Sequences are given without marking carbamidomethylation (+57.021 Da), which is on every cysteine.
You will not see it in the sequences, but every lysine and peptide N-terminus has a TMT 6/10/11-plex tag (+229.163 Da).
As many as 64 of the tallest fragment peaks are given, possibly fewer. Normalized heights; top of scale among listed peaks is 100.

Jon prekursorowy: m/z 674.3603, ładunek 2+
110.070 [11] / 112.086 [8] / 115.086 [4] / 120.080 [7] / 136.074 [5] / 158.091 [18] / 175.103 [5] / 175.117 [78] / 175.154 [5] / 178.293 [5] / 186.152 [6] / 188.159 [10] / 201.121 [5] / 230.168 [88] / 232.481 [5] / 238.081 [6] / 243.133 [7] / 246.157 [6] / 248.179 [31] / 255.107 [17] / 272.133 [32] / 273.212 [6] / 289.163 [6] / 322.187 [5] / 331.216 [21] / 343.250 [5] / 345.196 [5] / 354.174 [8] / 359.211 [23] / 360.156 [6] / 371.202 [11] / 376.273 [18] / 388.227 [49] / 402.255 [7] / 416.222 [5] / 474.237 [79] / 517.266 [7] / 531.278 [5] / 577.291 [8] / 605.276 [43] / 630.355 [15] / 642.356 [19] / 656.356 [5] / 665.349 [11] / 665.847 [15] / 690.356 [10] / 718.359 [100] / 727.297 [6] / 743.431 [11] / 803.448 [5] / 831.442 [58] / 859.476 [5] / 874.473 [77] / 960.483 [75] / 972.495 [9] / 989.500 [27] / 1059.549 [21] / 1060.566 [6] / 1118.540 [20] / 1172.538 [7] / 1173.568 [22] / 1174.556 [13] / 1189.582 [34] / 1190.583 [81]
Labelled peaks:
y1 +R 175.12
y2 +N 289.16
y3 +V 388.23
y4 +E 517.27
y5 +L 630.36
y6 +L 743.43
y7 +M 874.47
y8 +D 989.50
b1 +E 359.21
b2 +D 474.24
b3 +M 605.28
b4 +L 718.36
b5 +L 831.44
b6 +E 960.48
b7 +V 1059.55
y1-NH3 158.09
y2-NH3 272.13
y3-NH3 371.20
a1 331.22
a5 803.45
precursor-H2O^2 665.35
precursor-NH3^2 665.85
int. LE 243.13
int. DML 360.16
imm R-NH3 112.09
intact tag 230.17
Candidate: EDMLLEVNR 99%
PTMs: only the fixed ones
Mass error: -0.5 ppm
Bond coverage: 8 of 8
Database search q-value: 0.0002
Source protein: Choline kinase alpha (Chka, O54804)
Position in protein: 399-407
Taxon: Mus musculus
Neutral mass: 1346.706 Da
Order not fixed by the main ion series: none

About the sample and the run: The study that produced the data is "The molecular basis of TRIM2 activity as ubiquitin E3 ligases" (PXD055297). Organisms in this study: Homo sapiens and Mus musculus. Sample details: method: TMT isobaric labelling, high pH reversed-phase fractionation, nanoLC-MS/MS DDA; fraction: fraction 7. Protein cleavage by trypsin. Fragmented by HCD.